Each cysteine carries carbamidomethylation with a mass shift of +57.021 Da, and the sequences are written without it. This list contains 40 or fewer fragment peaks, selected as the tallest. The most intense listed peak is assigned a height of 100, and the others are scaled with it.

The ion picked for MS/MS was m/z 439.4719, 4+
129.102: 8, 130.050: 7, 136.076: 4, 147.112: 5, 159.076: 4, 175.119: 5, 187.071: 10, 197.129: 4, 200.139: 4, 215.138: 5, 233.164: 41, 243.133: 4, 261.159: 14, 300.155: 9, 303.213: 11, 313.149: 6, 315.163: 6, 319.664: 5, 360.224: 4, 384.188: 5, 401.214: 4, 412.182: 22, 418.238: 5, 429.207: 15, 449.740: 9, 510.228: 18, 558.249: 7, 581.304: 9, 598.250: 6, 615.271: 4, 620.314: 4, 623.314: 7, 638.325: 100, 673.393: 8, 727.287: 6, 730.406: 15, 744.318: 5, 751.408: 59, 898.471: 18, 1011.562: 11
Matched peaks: 147.11 (y1 +K), 303.21 (y2 +R), 418.24 (y3 +D), 581.30 (y4 +Y), 638.33 (y5 +G), 319.66 (y5²⁺), 751.41 (y6 +I), 898.47 (y7 +F), 449.74 (y7²⁺), 1011.56 (y8 +L), 200.14 (b2 +KA), 315.16 (b3 +D), 429.21 (b4 +N), 558.25 (b5 +E), 615.27 (b6 +G), 744.32 (b7 +E), 129.10 (y1-H2O), 401.21 (y3-NH3), 620.31 (y5-H2O), 412.18 (b4-NH3), 598.25 (b6-NH3), 727.29 (b7-NH3), 159.08 (int(AD-CO)), 187.07 (int(AD)), 215.14 (int(EL-CO)), 233.16 (int(LF-CO)), 243.13 (int(EL)), 261.16 (int(LF)), 300.16 (int(GEL)), 136.08 (imm. Y)
Possible identities:
1. KADNEGELFIGYDRK [99%]
Mods: none
Calculated monoisotopic mass: 1753.8635 Da
Cleavages seen: 13 of 14
Protein: Catalase-peroxidase (katG, A0A8S8ZXI8)
Organism: Sordaria macrospora
Precursor neutral mass: 1753.858 Da
Order not shown by the fragments: K1-A2

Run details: Sample source (organism): Sordaria macrospora. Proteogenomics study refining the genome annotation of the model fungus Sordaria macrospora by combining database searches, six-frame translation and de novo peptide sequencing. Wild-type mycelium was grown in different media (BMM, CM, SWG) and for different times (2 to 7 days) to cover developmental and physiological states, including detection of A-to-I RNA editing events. Sample details: strain: R19027 (wild type); genotype: wild type; genome: PRJNA391581; material: mycelium; time: 7 days; medium: BMM liquid medium; method: trypsin digestion, pH 8. The protease used was trypsin.